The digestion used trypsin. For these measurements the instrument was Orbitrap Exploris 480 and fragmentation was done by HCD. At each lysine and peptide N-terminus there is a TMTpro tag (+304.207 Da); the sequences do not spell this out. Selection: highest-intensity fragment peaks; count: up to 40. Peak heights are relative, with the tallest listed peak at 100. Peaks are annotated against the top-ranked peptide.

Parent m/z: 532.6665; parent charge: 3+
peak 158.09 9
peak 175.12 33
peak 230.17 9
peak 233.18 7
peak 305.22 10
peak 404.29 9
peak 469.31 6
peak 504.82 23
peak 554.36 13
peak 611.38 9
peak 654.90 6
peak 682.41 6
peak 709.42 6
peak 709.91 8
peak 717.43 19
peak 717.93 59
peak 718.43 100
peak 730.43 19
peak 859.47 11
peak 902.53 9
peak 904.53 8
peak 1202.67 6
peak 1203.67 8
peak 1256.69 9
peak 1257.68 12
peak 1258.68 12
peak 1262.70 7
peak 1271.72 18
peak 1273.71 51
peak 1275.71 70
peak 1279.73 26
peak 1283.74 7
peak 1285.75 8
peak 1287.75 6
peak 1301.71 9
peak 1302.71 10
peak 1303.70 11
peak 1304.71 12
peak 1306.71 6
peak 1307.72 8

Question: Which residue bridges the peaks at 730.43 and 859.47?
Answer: Here the gap is 129.04, a match for glutamate (E) with its residue mass of 129.04.

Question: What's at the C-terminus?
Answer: Residue: arginine (R).

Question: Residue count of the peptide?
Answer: Number of residues: 9.

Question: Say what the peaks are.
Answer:
- 175.12: y1 +R
- 730.43: y7
- 859.47: y8 +E
- 469.31: b3++ +KEA
- 504.82: b4++ +A
- 554.36: b5++ +V
- 611.38: b6++ +N
- 654.90: b7++ +S
- 158.09: y1-NH3
- 305.22: whole tag

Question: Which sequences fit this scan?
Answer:
1) KEAAVNSLR	secure

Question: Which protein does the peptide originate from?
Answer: Centrosomal protein of 131 kDa (Cep131, Q62036), residues 1024 to 1032.

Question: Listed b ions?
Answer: b3, b4, b5, b6 and b7.

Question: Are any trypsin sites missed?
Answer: 1 skipped, after K1.